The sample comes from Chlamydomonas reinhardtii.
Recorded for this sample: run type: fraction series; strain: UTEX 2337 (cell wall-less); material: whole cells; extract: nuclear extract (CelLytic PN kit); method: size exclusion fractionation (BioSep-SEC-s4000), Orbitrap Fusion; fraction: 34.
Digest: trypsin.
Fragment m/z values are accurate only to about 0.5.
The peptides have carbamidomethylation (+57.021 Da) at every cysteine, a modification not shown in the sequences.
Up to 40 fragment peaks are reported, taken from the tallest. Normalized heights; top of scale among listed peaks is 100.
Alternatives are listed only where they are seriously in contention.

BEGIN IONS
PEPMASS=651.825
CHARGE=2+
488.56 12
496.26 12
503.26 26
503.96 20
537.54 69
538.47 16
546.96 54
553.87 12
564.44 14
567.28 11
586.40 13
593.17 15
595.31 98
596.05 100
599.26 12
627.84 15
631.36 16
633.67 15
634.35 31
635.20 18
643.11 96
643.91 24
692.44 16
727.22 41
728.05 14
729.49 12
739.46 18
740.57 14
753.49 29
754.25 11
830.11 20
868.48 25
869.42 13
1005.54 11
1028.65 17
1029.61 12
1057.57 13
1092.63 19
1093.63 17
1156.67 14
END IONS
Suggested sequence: IPSHEFTGGMVK
Conf.: almost certain, 99%
Formula: C58H91N15O17S
Calculated monoisotopic mass: 1301.6438 Da
Explained intensity: 36%
Bond coverage: 7 of 11
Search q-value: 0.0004
From protein: Uncharacterized protein (CHLRE_01g051500v5, A8HNG8)
Position in protein: 57-68
Taxon: Chlamydomonas reinhardtii
Order taken from the database: F6-M10
Annotation: y10^2+ (546.96), b5 (564.44), y11^2+ (595.31), precursor-18^2+ (643.11), y7 (739.46), y8 (868.48), y9 (1005.54), b10 (1057.57), y10 (1092.63), b11 (1156.67)